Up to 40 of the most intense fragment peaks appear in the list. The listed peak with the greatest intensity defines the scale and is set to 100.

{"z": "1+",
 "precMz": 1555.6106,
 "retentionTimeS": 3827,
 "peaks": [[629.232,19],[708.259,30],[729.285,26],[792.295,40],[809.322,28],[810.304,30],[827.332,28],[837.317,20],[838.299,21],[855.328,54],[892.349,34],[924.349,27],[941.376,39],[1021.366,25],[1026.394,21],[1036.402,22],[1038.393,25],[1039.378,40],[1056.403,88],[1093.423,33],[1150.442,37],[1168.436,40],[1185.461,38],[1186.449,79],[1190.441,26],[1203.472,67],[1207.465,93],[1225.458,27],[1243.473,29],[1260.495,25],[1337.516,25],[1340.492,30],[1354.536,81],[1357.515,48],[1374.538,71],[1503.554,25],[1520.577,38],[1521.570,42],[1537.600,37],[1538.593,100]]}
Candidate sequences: {"SNFGGGGSYNDFGNY": "near certain"}
Mods: none; Calculated mass: 1554.6012 Da; Explained intensity: 73%; Bond coverage: 12 of 14
Fragment annotation: 729.285 -> y6, 809.322 -> b9-H2O, 810.304 -> b9-NH3, 827.332 -> b9, 892.349 -> y7, 924.349 -> b10-NH3, 941.376 -> b10, 1036.402 -> y9, 1038.393 -> b11-H2O, 1039.378 -> b11-NH3, 1056.403 -> b11, 1093.423 -> y10, 1150.442 -> y11, 1185.461 -> b12-H2O, 1186.449 -> b12-NH3, 1190.441 -> y12-NH3, 1203.472 -> b12, 1207.465 -> y12, 1243.473 -> b13-NH3, 1260.495 -> b13, 1337.516 -> y13-NH3, 1354.536 -> y13, 1357.515 -> b14-NH3, 1374.538 -> b14, 1537.600 -> precursor-H2O, 1538.593 -> precursor-NH3

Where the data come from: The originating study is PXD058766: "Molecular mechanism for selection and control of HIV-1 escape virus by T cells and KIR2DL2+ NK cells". The study covers Homo sapiens and Human immunodeficiency virus 1. Sample details: strain: CD4.221-C*12:02; material: B lymphoblastoid cells; treatment: HIV-1 NL4-3 PolV472A infection; genotype: virus Pol V472A mutant; time: 3 days post infection; extract: HLA class I peptides (W6/32 immunoprecipitation); fraction: odd fraction pool. The peptides went into the measurement without being digested by a protease. Acquisition instrument: Q Exactive HF.